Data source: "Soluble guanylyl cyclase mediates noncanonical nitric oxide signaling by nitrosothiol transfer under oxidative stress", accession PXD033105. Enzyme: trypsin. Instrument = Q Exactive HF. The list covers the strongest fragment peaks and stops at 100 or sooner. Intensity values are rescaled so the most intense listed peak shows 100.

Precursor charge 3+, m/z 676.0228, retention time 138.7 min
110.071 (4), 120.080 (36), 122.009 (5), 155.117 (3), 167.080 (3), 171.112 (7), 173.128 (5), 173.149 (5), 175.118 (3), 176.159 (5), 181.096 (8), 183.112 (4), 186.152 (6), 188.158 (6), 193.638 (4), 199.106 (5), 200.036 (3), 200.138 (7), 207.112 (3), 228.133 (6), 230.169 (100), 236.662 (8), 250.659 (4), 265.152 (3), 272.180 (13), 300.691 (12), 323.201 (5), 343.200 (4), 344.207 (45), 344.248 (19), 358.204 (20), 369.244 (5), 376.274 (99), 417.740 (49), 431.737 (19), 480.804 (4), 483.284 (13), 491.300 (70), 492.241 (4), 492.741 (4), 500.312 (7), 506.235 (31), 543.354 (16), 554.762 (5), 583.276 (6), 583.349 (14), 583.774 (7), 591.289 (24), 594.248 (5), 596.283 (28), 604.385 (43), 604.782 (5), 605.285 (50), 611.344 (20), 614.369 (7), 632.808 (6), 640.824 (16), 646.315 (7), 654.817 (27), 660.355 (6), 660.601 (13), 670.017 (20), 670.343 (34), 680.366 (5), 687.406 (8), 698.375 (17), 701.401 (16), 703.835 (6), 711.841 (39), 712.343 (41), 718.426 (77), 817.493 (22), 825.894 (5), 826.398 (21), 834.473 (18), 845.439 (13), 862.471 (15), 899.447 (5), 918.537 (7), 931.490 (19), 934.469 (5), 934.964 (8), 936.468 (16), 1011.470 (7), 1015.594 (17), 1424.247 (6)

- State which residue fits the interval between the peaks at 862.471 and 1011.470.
  The distance between the peaks is 148.999, which fits the residue mass of cysteine (C) with methylthio (MMTS) blocking, 148.997.

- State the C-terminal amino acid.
  Residue: lysine (K).

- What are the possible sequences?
    (+229.16)-RNQSFC(+45.99)PTVNLDK(+229.16) [near certain, 99%]

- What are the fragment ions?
  cleaved tag 230.169
y1 376.274
y4 718.426
y2 491.300
b8(2+) 605.285
y3 604.385
b10(2+)+i 712.343
b10(2+) 711.841
F immonium 120.080
prec-17(3+) 670.343
b6(2+) 506.235
b8-18(2+) 596.283
b9(2+) 654.817
y5 817.493
b4(2+) 358.204
b3-17 611.344
prec-18(3+) 670.017
b5(2+) 431.737
a5 834.473
b4-17 698.375
y7 1015.594
y4-17 701.401
b5 862.471
b5-17 845.439
b2-17 483.284
internal PT-18 181.096
b2 500.312
internal PT-28 171.112
b6 1011.470
internal NL-28 200.138
y6 918.537
internal NL 228.133
b7(2+) 554.762
b12(2+) 825.894
internal PT 199.106
b2(2+) 250.659
b1(2+) 193.638